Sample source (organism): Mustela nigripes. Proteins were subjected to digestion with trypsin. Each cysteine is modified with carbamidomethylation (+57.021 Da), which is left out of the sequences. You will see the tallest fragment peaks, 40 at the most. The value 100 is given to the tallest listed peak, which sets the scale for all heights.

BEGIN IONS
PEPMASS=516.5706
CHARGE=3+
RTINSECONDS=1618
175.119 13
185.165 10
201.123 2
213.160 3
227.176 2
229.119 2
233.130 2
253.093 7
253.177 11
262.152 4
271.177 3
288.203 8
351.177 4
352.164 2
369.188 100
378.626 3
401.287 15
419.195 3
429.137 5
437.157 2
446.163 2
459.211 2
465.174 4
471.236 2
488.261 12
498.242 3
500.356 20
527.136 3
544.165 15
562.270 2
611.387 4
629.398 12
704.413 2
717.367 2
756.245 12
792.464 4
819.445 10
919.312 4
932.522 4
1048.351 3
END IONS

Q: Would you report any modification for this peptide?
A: The answer is no.

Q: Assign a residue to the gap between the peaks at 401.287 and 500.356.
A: The peaks are 99.069 apart, matching valine (V) with residue mass 99.068.

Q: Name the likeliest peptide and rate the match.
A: CMHDPDYEVLLR
Confidence: 0.99

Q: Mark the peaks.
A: y1 = 175.119 | y2-17 = 271.177 | y2 = 288.203 | b6^2+ = 378.626 | y3 = 401.287 | b3 = 429.137 | int HDPD = 465.174 | y4 = 500.356 | b4 = 544.165 | y5-18 = 611.387 | y5 = 629.398 | b6 = 756.245 | y6 = 792.464 | b7 = 919.312 | b8 = 1048.351